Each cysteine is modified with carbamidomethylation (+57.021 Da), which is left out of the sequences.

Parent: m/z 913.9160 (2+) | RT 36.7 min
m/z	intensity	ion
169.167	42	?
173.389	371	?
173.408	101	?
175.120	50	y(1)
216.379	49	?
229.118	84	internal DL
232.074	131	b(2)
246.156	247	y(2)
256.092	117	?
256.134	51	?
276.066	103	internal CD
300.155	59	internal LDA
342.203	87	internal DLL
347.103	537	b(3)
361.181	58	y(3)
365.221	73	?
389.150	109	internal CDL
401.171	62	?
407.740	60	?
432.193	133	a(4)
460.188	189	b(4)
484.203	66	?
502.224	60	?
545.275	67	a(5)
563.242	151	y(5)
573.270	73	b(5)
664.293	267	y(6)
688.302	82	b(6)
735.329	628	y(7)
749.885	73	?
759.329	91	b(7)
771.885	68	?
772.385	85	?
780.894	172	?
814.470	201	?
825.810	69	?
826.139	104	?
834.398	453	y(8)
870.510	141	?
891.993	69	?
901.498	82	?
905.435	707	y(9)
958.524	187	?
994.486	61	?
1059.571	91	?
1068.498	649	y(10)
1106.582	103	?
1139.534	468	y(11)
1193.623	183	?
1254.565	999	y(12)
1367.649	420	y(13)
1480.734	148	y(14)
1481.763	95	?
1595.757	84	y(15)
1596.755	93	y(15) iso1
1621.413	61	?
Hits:
1) ACDLLDAYAVATSDDAR (confidence 0.99)
PTMs: only the fixed ones
Elemental formula: C75H119N21O30S
Monoisotopic mass: 1825.8152 Da
Error: +1.2 ppm
Explained intensity: 71%
Backbone bonds with an ion: 14 of 16
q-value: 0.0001
Protein's organism: Ferrimicrobium acidiphilum
Measured neutral mass: 1825.817 Da

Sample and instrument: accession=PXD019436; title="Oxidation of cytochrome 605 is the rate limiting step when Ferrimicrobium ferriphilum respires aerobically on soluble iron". Sample from Ferrimicrobium acidiphilum DSM 19497. Experimental condition: run type: fraction series; strain: DSM 19497; material: cells; fraction: basic reverse phase fraction 08. Protein cleavage by trypsin. Instrument = Orbitrap Fusion; fragmentation = HCD.